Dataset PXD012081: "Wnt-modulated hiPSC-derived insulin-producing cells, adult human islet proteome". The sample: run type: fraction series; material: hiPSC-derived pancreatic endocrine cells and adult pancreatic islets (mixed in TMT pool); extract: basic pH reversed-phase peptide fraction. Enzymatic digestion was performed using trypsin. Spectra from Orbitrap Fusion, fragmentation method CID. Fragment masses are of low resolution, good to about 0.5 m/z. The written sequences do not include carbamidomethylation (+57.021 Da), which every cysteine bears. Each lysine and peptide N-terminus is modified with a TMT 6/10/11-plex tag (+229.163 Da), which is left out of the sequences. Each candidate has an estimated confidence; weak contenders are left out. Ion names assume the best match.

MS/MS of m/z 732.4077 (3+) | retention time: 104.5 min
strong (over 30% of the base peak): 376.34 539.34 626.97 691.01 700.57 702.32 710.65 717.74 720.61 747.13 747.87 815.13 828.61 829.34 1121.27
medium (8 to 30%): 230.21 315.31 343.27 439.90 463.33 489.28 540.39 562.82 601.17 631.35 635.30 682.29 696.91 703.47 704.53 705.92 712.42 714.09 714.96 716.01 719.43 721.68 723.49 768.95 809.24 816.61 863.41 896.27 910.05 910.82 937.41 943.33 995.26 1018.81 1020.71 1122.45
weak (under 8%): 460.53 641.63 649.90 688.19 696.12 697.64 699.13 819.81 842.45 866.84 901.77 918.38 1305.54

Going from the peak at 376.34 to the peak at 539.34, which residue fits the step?
The match is tyrosine (Y): gap 163.00, residue mass 163.06.

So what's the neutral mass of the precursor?
Evaluating 3 × (m/z − 1.00728) gives 2194.201 Da.

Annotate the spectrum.
376.34 [y1 +K], 539.34 [y2 +Y], 702.32 [y3 +Y], 943.33 [y5 +QL], 601.17 [y7++ +EQ], 815.13 [y11++], 696.12 [b4], 809.24 [b5 +L], 896.27 [b6 +S], 562.82 [b8++ +VE], 626.97 [b9++ +Q], 691.01 [b10++ +Q], 747.13 [b11++ +L], 828.61 [b12++ +Y], 489.28 [b7-H2O++], 819.81 [b12-H2O++], 540.39 [y2 isotope], 703.47 [y3 isotope]

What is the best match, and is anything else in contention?
1) SIHELSVEQQLYYK [99%]

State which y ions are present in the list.
y1, y2, y3, y5, y7 and y11.